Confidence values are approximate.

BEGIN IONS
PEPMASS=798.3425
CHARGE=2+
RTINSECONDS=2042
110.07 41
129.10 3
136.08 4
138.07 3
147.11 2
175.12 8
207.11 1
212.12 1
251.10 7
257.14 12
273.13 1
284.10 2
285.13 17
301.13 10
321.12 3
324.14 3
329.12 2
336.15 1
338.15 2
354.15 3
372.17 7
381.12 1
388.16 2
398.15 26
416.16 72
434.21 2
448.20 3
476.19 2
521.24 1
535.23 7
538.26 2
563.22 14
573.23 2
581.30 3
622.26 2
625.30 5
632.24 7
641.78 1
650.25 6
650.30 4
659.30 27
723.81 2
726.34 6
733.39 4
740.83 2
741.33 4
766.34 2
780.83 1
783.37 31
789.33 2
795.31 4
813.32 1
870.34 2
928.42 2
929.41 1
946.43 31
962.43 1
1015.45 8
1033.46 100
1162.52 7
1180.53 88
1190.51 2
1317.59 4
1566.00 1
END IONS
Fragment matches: 110.07 -> H immonium, 136.08 -> Y immonium, 175.12 -> y1, 251.10 -> a2, 257.14 -> internal-HF-CO, 273.13 -> internal-YH-CO, 285.13 -> internal-HF, 301.13 -> internal-YH, 321.12 -> y2-NH3, 338.15 -> y2, 354.15 -> internal-HFS-H2O, 372.17 -> internal-HFS, 388.16 -> a3, 398.15 -> b3-H2O, 416.16 -> b3, 434.21 -> y3-NH3, 448.20 -> internal-YHF, 521.24 -> y4-NH3, 535.23 -> a4, 538.26 -> y4, 563.22 -> b4, 573.23 -> b10^2, 622.26 -> a5, 625.30 -> y5, 632.24 -> b5-H2O, 650.25 -> b5, 659.30 -> y11^2, 726.34 -> y6, 740.83 -> y12^2, 741.33 -> y12^2 isotope, 766.34 -> y7-NH3, 783.37 -> y7, 789.33 -> precursor-H2O^2, 795.31 -> b6-H2O, 813.32 -> b6, 870.34 -> b7, 928.42 -> y8-H2O, 929.41 -> y8-NH3, 946.43 -> y8, 1015.45 -> y9-H2O, 1033.46 -> y9, 1162.52 -> y10-H2O, 1180.53 -> y10, 1317.59 -> y11
Suggested sequence: DYHFSYGTSSIM[Dioxidation]R
Match confidence: good, 90%
Close rivals: none found
Modifications: dioxidation on M12; Elemental formula: C69H98N18O24S; Explained intensity: 93%; Bonds covered: 12 of 12; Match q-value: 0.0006; Species: Prevotella intermedia

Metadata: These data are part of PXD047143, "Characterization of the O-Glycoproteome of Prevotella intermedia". The sample comes from Prevotella intermedia ATCC 25611 = DSM 20706. The enzyme used for digestion was trypsin. Run on Orbitrap Fusion Lumos.